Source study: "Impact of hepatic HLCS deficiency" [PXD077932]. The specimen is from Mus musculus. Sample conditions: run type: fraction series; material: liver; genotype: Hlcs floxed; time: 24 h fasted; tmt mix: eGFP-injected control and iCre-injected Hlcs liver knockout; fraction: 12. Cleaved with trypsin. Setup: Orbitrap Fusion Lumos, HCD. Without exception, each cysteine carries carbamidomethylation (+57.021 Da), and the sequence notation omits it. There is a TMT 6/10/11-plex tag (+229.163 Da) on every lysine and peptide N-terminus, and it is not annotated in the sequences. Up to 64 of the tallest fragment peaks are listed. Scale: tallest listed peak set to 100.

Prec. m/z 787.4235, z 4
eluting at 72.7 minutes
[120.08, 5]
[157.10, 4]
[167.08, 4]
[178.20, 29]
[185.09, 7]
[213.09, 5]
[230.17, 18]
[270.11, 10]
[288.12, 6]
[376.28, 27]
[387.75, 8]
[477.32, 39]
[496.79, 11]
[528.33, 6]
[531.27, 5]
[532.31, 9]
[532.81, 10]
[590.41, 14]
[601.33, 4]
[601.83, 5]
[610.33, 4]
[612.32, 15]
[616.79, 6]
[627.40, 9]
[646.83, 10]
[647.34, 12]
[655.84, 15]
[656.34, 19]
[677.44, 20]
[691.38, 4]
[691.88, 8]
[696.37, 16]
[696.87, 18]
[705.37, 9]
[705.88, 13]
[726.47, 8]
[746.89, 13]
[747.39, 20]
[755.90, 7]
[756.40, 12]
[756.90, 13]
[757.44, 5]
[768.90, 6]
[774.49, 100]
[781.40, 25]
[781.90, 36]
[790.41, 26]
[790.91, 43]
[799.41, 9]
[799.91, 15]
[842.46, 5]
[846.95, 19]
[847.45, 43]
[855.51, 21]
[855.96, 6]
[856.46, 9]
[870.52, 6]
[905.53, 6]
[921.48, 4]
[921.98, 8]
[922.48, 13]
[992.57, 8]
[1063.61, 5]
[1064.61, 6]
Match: GLQVVEHACSVTSLMLGETMPSITK [99%]
Formula: C130[13C]8H234N32[15N]2O42S3
Matched intensity: 77%
Bonds covered: 19 of 24
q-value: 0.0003
Protein: Methylmalonate-semialdehyde/malonate-semialdehyde dehydrogenase [acylating], mitochondrial (Aldh6a1, Q9EQ20)
Position in protein: 141-165
Precursor neutral mass: 3145.665 Da
Order not shown by the fragments: G1-Q3, L16-T19
Assigned peaks: 774.49 = y5; 790.91 = b13-H2O++ M+1; 477.32 = y2; 376.28 = y1; 790.41 = b13-H2O++; 855.51 = b6; 747.39 = b12-H2O++ M+1; 677.44 = y4; 846.95 = b14-H2O++; 656.34 = b10++ M+1; 696.87 = b11-H2O++ M+1; 230.17 = intact tag; 696.37 = b11-H2O++; 799.91 = b13++ M+1; 612.32 = b9++; 655.84 = b10++; 590.41 = y3; 922.48 = b15++ M+2; 705.88 = b11++ M+1; 746.89 = b12-H2O++; 756.90 = b12++ M+2; 647.34 = b10-H2O++ M+1; 756.40 = b12++ M+1; 496.79 = b7++; 532.81 = b8++ M+1; 270.11 = int GET-H2O; 646.83 = b10-H2O++; 705.37 = b11++; 532.31 = b8++; 856.46 = b14++ M+1; 799.41 = b13++; 627.40 = b4; 726.47 = b5; 921.98 = b15++ M+1; 992.57 = b7; 387.75 = y5++; 185.09 = int PS; 755.90 = b12++; 528.33 = b3; 905.53 = y6; 855.96 = b14++; 1064.61 = b8 M+1; 288.12 = int GET; 1063.61 = b8; 921.48 = b15++; 167.08 = int PS-H2O; 157.10 = int PS-CO